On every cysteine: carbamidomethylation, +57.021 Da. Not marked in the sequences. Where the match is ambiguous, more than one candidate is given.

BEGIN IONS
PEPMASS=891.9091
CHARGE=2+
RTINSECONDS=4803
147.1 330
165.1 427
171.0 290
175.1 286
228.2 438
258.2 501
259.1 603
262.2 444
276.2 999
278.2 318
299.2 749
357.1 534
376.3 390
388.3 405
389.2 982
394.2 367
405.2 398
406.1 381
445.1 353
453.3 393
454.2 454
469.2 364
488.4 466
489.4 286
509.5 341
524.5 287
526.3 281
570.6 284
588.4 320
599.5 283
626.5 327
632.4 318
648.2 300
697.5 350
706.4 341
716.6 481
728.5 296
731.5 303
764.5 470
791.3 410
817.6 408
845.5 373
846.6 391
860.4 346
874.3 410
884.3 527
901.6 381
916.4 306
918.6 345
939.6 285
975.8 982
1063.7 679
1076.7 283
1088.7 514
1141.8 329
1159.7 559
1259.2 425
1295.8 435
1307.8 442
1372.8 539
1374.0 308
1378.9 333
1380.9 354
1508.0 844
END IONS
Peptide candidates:
1. M(ox)QEADEAFEVEVLEK (99%)
Share of listed intensity explained: 29%
Bond coverage: 10 of 14
Protein's organism: Deinococcus radiodurans
Precursor neutral mass: 1781.804 Da
Residues whose order the peaks leave open: M1-Q2, D5-E6, V10-E11, L13-E14
Fragment matches: 147.1 -> y_1, 276.2 -> b_2 or y_2, 388.3 -> b_3-NH3, 389.2 -> y_3, 405.2 -> b_3, 488.4 -> y_4, 599.5 -> y_5-H2O, 716.6 -> y_6, 791.3 -> b_7, 845.5 -> y_7, 1063.7 -> y_9, 1295.8 -> b_11, 1307.8 -> y_11, 1378.9 -> y_12, 1508.0 -> y_13

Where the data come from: Digestion of the proteins employed trypsin. MS2 fragmentation method: HCD. The fragment scans are low resolution (about ±0.5 m/z).